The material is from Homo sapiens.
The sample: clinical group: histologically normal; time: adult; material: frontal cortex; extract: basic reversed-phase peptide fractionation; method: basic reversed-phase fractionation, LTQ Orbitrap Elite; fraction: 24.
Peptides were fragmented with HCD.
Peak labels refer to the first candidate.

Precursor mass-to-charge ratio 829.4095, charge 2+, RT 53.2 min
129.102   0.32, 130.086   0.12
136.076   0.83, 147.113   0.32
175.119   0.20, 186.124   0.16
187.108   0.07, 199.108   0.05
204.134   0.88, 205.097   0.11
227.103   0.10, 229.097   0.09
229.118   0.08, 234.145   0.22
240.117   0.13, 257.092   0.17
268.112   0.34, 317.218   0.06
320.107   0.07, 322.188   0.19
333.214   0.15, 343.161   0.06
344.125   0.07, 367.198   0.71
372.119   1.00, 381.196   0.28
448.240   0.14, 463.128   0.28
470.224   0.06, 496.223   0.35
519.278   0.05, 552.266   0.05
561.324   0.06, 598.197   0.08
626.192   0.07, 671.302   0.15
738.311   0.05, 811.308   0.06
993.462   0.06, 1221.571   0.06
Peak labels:
  147.113 y1+ +K
  204.134 y2+ +G
  317.218 y3+ +L
  519.278 y5+ +SD
  993.462 y9+
  1221.571 y11+ +DL
  552.266 b5+
  671.302 b12++
  129.102 y1-H2O+
  130.086 y1-NH3+
  186.124 y2-H2O+
  187.108 y2-NH3+
  136.076 Imm-Y
Top hit: PPELDLSYSHSDLGK 99%
Molecular formula: C73H112N18O26
Calculated monoisotopic mass: 1656.7995 Da
Mass error: +3.0 ppm
Cleavages seen: 7 of 14
Protein: Myelin-associated glycoprotein (MAG, P20916)
Measured neutral mass: 1656.804 Da